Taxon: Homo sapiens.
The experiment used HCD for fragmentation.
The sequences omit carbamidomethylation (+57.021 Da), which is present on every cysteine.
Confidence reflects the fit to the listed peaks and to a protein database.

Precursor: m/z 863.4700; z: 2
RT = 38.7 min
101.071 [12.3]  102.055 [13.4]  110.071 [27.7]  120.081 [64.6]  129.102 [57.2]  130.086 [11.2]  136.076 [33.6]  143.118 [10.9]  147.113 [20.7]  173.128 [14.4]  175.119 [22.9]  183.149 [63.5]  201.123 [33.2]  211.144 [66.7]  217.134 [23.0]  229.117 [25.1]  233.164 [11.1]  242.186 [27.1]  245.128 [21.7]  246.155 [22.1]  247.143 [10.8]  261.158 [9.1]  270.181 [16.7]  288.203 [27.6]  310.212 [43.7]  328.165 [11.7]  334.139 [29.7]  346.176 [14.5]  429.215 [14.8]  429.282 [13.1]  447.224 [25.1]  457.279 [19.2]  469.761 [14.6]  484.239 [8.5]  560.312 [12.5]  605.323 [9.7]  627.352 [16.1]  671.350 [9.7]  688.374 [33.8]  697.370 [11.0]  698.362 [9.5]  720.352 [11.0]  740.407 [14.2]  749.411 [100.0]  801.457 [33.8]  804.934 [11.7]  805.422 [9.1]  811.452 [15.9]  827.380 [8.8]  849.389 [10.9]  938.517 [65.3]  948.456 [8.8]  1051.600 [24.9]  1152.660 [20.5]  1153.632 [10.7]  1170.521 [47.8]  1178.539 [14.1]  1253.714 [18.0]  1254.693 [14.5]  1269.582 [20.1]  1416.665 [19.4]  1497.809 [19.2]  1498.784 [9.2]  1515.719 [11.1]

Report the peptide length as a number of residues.
15 residues long.

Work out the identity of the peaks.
{"101.07": "immonium Q", "102.06": "immonium E", "110.07": "immonium H", "120.08": "immonium F", "175.12": "y1", "201.12": "a2", "217.13": "int PF-CO", "229.12": "b2", "245.13": "int PF", "328.17": "int PFT-H2O", "346.18": "int PFT", "429.22": "y4-H2O", "447.22": "int PFTT", "469.76": "y8^2", "560.31": "y5", "627.35": "y11^2", "671.35": "y6-NH3", "688.37": "y6", "697.37": "int PFTTLH", "740.41": "y13-H2O^2", "749.41": "y13^2", "801.46": "y7", "804.93": "y14-H2O^2", "805.42": "y14-NH3^2", "938.52": "y8", "1051.60": "y9", "1152.66": "y10", "1497.81": "y13"}

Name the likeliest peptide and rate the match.
VEPFTTLHIQLQSGR, probability 99%

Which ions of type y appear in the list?
y1, y5, y6, y7, y8, y9, y10, y11 and y13.

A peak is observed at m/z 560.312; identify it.
m/z 560.312 is assigned as y5, that is, the last 5 residues (LQSGR), charge 1+.